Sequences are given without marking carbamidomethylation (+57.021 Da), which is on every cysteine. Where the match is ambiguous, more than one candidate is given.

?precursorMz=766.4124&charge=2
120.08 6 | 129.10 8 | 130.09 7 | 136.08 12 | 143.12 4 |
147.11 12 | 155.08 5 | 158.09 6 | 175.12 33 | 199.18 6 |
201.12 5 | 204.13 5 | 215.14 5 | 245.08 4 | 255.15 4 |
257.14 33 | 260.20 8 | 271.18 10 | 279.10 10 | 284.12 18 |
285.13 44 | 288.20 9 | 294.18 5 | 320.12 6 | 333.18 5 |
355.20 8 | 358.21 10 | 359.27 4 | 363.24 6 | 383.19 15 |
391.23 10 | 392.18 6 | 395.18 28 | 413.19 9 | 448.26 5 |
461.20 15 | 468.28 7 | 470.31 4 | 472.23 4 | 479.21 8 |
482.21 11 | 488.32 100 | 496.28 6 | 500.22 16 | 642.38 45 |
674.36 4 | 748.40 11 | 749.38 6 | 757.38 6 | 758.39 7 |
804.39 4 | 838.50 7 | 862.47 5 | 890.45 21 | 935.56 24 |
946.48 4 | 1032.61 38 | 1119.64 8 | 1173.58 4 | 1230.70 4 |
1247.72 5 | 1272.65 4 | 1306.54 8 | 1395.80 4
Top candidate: HFQSPPPVPGEVLK
Conf.: very likely, 90%
Monoisotopic mass: 1530.8195 Da; Mass error: -6.0 ppm; Share of listed intensity explained: 53%; Cleavages seen: 9 of 13
Labelled peaks:
mz,ion
642.38,y6
285.13,b2
1032.61,y10
257.14,a2
395.18,b3-H2O
935.56,y9
890.45,b8
284.12,internal-PGE
500.22,b4
383.19,internal-VPGE
147.11,y1
482.21,b4-H2O
391.23,internal-PPPV
413.19,b3
260.20,y2
129.10,y1-H2O
1119.64,y11
838.50,y8
468.28,y9++
130.09,y1-NH3
496.28,internal-PGEVL
120.08,immonium F
155.08,internal-PG
294.18,internal-PPV
448.26,internal-PPVPG
359.27,y3
472.23,a4

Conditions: Origin (species): Homo sapiens. Tandem mass spectra were obtained by HCD.